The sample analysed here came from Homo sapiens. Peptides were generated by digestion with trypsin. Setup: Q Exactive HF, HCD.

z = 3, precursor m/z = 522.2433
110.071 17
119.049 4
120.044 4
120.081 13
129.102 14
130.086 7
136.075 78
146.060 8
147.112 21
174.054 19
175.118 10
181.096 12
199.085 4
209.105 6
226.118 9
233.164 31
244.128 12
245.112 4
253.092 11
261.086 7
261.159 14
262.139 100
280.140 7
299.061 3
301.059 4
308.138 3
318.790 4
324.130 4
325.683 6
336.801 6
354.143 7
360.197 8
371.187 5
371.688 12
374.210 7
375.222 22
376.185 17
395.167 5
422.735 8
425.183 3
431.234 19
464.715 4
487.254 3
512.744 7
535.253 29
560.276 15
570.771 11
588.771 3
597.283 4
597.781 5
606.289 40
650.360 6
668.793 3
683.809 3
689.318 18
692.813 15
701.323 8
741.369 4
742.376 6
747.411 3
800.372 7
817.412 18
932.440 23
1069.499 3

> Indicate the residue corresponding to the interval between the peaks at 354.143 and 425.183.
The residue matching the gap of 71.040 is alanine (A), residue mass 71.037.

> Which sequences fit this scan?
* YW[Trp->Kynurenin]AAHDKEEAANR (prob. 90%)

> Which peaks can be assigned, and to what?
mz,ion
136.075,Y immonium
606.289,y11(2+)
535.253,y9(2+)
932.440,y8
431.234,y4
817.412,y7
689.318,y6
110.071,H immonium
560.276,y5
692.813,y12-NH3(2+)
244.128,int DK
570.771,y10(2+)
253.092,int HD
175.118,y1
360.197,y3
701.323,y12(2+)
280.140,int AAH
354.143,b2
209.105,int AH
395.167,int AAHD
597.781,y11-NH3(2+)
324.130,int AHD
597.283,y11-H2O(2+)
1069.499,y9
308.138,b5-H2O(2+)
425.183,b3

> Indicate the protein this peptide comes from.
Contactin-1 (CNTN1, Q12860), residues 844 to 856.

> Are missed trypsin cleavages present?
1, on the C-terminal side of K7.

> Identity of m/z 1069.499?
The ion at m/z 1069.499 is y9, corresponding to the last 9 residues (HDKEEAANR), charge 1+.